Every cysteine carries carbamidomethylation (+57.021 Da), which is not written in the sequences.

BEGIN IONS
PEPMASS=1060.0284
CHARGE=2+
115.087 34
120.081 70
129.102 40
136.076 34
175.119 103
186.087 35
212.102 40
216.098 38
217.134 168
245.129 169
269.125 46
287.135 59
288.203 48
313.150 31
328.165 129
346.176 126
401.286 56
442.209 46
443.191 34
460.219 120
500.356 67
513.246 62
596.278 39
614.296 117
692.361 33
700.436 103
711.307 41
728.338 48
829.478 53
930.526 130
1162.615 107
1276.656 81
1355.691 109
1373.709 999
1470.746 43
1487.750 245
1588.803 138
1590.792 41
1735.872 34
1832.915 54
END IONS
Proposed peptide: AGGTPFTNPNTMTEAEVIIR
Confidence: confident, 99%
Modified residues: none
Formula: C91H147N25O31S
Monoisotopic mass: 2118.0416 Da
Mass error: +0.3 ppm
Explained intensity: 90%
Backbone bonds with an ion: 15 of 19
Order not fixed by the main ion series: A1-G3, T11-M12, A15-E16
Fragment assignments:
120.08: imm. F
175.12: y1+
186.09: b3+
212.10: int(NP)
216.10: int(TN)
217.13: int(PF-CO)
245.13: int(PF)
269.13: b4-H2O+
287.14: b4+
288.20: y2+
313.15: int(TNP)
328.17: int(TPF-H2O)
346.18: int(TPF)
401.29: y3+
460.22: int(PFTN)
500.36: y4+
513.25: b6-H2O+
614.30: b7-H2O+
700.44: y6+
728.34: b8-H2O+
829.48: y7+
930.53: y8+
1162.62: y10+
1276.66: y11+
1355.69: y12-H2O+
1373.71: y12+
1487.75: y13+
1588.80: y14+
1735.87: y15+
1832.92: y16+

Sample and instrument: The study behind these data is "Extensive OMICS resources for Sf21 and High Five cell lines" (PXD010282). Species listed for the study: Spodoptera frugiperda and Trichoplusia ni. Sample conditions: strain: Sf21; material: cells; extract: tryptic peptides, high pH reversed-phase prefractionated; method: MaxQuant Andromeda peak list, HCD FTMS. Protein digestion was performed with trypsin. Charge deconvolution was applied to those fragments whose charge was readable.